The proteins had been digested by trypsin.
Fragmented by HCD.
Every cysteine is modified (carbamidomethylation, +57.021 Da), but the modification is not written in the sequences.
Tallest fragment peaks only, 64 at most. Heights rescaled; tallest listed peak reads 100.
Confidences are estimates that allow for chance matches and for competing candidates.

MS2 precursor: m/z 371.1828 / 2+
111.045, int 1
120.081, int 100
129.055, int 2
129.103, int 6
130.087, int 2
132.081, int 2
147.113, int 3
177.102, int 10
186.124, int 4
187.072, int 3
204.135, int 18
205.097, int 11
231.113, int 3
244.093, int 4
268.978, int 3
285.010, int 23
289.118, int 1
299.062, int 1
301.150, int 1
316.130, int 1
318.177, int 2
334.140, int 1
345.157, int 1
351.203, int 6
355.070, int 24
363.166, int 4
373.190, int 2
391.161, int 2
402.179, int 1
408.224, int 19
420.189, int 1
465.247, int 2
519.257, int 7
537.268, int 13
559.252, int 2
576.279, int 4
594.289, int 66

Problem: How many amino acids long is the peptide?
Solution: A total of 7 residues.

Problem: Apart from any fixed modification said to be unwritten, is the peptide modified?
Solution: Yes. Modification entry: deamidation on Q3.

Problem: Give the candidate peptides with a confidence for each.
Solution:
1) FGQ[Deamidated]GFGK, confident, 99%

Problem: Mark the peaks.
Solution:
120.081  imm. F
129.103  y1-H2O
130.087  y1-NH3
147.113  y1
177.102  a2
186.124  y2-H2O
187.072  internal GQ[Deamidated]
204.135  y2
205.097  b2
244.093  internal GQ[Deamidated]G
316.130  b3-H2O
334.140  b3
351.203  y3
363.166  a4
391.161  b4
408.224  y4
537.268  y5
594.289  y6

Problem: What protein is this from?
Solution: STING ER exit protein (STEEP1, Q9H5V9), residues 122 to 128.

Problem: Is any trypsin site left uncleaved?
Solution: None present.

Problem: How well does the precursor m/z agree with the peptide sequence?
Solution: From the calculated m/z, 371.1819, an error of +2.3 ppm follows.

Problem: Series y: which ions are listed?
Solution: y1, y2, y3, y4, y5 and y6.